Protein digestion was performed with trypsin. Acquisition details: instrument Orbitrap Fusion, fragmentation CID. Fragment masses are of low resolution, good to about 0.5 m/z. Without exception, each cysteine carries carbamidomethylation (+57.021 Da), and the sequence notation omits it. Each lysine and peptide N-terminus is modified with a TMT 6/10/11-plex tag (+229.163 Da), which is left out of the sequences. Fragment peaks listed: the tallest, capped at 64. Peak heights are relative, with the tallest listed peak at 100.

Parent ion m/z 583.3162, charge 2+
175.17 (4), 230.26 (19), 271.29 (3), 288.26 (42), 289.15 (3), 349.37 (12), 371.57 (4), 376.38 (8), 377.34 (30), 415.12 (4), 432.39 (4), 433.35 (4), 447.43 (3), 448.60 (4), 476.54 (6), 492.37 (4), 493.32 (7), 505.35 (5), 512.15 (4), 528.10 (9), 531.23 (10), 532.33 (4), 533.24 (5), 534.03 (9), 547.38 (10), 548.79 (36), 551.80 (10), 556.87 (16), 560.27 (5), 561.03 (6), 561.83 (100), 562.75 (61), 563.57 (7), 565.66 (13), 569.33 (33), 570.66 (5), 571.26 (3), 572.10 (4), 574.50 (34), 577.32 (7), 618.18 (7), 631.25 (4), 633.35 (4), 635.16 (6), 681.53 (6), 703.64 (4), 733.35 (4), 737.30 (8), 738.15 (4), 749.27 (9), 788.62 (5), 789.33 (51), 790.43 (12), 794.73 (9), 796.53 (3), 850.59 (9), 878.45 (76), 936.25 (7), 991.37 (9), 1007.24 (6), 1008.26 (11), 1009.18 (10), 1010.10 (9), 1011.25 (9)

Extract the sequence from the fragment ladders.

The precursor sits at m/z 583.3162 with charge 2+, so the neutral mass is 1164.618 Da.

The y series is read from the C-terminus and starts from water plus a proton (19.018):
y1 175.17: +156.15 = R
y2 288.26: +113.09 = L/I
y ion 789.33: +501.07 = a stretch that the mass alone does not identify
Between the last y ion and the whole peptide (MH+): 376.30 = F with the terminal +229.16

b series | from N-terminus | start H+ (1.007):
b1 377.34: +376.33 = F with the terminal +229.16
b ion 618.18: +240.84 = a gap that may be L/I + Q (this step gives no order)
b ion 749.27: +131.09 = M
b ion 878.45: +129.18 = E
b ion 991.37: +112.92 = L/I
Step from the last b ion to MH+ less water: 156.24 = R

So far the sequence reads F[240.84 Da]MELR, with masses in place of the unread parts. Leu and Ile weigh the same, so both are written L.

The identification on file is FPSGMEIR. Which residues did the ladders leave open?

PSG accounts for the 240.84 gap (calc. 241.106).
Total: 1164.616 Da calculated, 1164.618 Da from the precursor.

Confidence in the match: probable, 95%
Labelled peaks:
y1	175.17
y2-NH3	271.29
y2	288.26
a1	349.37
b1	377.34
y4-NH3	531.23
y4-NH3 iso1	532.33
a3	533.24
precursor-H2O(2+)	574.50
b4	618.18
b5	749.27
y7	789.33
y7 iso1	790.43
b6	878.45
b7	991.37